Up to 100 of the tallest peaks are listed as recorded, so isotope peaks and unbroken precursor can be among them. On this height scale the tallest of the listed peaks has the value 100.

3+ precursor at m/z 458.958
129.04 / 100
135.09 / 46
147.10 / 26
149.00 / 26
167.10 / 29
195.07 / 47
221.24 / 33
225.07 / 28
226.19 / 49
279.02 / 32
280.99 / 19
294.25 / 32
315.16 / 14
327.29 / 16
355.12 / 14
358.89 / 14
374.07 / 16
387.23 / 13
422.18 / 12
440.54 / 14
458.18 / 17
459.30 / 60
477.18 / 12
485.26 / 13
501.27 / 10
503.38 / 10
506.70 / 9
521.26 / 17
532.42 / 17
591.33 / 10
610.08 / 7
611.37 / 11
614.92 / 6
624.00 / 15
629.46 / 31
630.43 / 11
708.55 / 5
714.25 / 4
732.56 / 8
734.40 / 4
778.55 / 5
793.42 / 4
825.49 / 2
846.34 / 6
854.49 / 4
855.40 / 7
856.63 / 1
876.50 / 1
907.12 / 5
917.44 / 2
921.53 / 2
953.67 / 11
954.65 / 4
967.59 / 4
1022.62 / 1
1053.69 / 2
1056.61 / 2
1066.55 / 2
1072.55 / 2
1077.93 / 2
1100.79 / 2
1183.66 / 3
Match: GHVKVPKPTGVKK
Conf.: high, 99%
Modified residues: none | Bond coverage: 9 of 12 | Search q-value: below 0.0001 | From protein: Serine/threonine-protein kinase MRCK beta (CDC42BPB, Q9Y5S2) | Location: 1100-1112 | Taxon: Homo sapiens
Ion assignments: y1+ (147.10), y5+ (532.42), y6+ (629.46), y6++ (315.16), y8+ (854.49), y9+ (953.67), y9++ (477.18), y11++ (591.33), b2+ (195.07), b3+ (294.25), b5+ (521.26), b10++ (501.27), b11+ (1100.79), b12++ (614.92), y1-H2O+ (129.04), y6-H2O+ (611.37), b5-H2O+ (503.38), a2+ (167.10), y3+ or b7++ (374.07), b4+ or b8++ (422.18), y6+ 13C (630.43), y9+ 13C (954.65)

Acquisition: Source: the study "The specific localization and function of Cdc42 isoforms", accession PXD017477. Species: Homo sapiens. Sample details: strain: HEK; material: cell lysate; extract: GFP-Trap immunoprecipitation, on-bead trypsin/LysC digest; time: 2 days after transfection. The digesting enzyme was trypsin. Mass spectrometer Orbitrap Fusion, fragmentation HCD. Low-resolution MS/MS; allow 0.5 m/z on fragment masses.